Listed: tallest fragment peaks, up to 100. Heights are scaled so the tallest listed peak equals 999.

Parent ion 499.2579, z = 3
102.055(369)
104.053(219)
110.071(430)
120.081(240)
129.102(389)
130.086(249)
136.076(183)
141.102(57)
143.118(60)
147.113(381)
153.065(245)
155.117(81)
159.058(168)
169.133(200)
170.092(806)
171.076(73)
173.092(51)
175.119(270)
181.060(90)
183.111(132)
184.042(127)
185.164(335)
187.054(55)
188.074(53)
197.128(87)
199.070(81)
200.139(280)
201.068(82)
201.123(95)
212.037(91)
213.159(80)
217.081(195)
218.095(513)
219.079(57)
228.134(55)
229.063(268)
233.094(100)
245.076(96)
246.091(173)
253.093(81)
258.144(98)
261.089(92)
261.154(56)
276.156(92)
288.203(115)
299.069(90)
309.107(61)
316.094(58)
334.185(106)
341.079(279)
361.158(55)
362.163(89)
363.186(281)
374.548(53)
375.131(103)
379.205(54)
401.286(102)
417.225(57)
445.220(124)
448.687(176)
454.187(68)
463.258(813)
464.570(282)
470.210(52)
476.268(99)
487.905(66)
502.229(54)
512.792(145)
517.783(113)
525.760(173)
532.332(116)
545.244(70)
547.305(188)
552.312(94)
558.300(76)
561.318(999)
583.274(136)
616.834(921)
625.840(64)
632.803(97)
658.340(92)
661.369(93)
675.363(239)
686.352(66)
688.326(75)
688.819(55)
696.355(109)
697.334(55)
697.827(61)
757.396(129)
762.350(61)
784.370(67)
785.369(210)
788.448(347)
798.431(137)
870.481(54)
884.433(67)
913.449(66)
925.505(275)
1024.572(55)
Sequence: NMEPVHLQALSEK (firm, 99%)
Mods: none | Calculated mass: 1494.7501 Da | Explained intensity: 55% | Protein's organism: Marchantia polymorpha | Measured neutral mass: 1494.752 Da
Peak annotations:
- E immonium, 102.055
- M immonium, 104.053
- H immonium, 110.071
- y1-H2O, 129.102
- y1-NH3, 130.086
- y1, 147.113
- internal PV-CO, 169.133
- y3-H2O²⁺, 173.092
- internal LS-H2O, 183.111
- internal PV, 197.128
- internal SE-H2O, 199.070
- internal LS, 201.123
- internal SE, 217.081
- a2, 218.095
- b2-NH3, 229.063
- internal ME-CO, 233.094
- b2, 246.091
- y2-H2O, 258.144
- internal ME, 261.089
- y2, 276.156
- internal PVH, 334.185
- y3, 363.186
- y10³⁺, 374.548
- b3, 375.131
- internal HLQ, 379.205
- y8²⁺, 463.258
- y4, 476.268
- b9-NH3²⁺, 502.229
- y9²⁺, 512.792
- y5, 547.305
- y10-H2O²⁺, 552.312
- y10²⁺, 561.318
- y11-H2O²⁺, 616.834
- y11²⁺, 625.840
- y6-NH3, 658.340
- y6, 675.363
- y7, 788.448
- y8, 925.505
- y9, 1024.572
Probable co-eluting peptide: NLDEEEVDHDHEMILR (4+), giving y1 175.119, b2 228.134, y2 288.203, y3 401.286, y5 661.369, y6 798.431, y7 913.449

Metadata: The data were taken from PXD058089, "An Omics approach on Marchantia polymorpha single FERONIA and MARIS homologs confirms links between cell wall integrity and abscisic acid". Source organism: Marchantia polymorpha. Sample conditions: run type: fraction series; material: thallus with rhizoids; pooled conditions: Tak-1, Tak-2, Mpfer-1, Mpmri-1; extract: strong cation exchange fractionation; fraction: SCX fraction 7. Enzyme used for proteolysis: trypsin. The measurements used Q Exactive Plus as the mass spectrometer and HCD for fragmentation.